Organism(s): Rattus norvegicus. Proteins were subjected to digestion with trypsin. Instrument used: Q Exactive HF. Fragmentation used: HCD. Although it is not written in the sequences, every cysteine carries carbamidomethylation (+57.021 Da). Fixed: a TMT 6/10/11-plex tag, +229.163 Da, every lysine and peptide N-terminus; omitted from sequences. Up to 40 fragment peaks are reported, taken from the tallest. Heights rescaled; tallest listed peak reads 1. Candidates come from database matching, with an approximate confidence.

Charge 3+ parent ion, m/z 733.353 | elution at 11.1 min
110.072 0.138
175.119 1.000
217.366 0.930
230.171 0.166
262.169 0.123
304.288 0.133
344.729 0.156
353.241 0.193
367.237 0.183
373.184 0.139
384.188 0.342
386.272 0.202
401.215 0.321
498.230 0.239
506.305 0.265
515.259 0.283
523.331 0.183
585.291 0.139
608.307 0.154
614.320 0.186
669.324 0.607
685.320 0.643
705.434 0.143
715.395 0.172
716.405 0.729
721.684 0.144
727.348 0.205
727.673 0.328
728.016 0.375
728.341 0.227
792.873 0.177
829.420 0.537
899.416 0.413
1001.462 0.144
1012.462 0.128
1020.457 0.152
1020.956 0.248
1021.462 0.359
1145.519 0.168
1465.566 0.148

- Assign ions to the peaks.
  y1 +R (175.119); y3 +PE (401.215); y4 +N (515.259); y5 +V (614.320); y7 +NT (829.420); y9 +GD (1001.462); y11 +GS (1145.519); y13 +CC (1465.566); b1 +R (386.272); b2 +H (523.331); b2^2 (262.169); b4^2 +PL (367.237); b10^2 (685.320); b12^2 +NT (792.873); b14^2 +VN (899.416); b16^2 +PE (1012.462); y3-NH3 (384.188); y4-NH3 (498.230); b2-NH3 (506.305); precursor-H2O^3 (727.348); precursor-NH3^3 (727.673); H immonium (110.072); intact tag (230.171)

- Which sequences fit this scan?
  RHPLCCGSGDNTVNPER
Match confidence: very high

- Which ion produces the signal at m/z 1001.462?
  Assignment for m/z 1001.462: y9, i.e. the last 9 residues (GDNTVNPER), charge 1+.

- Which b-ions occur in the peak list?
  b1, b2, b4, b10, b12, b14 and b16.

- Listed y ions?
  y1, y3, y4, y5, y7, y9, y11 and y13.

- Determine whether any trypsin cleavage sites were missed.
  1 in total, after R1.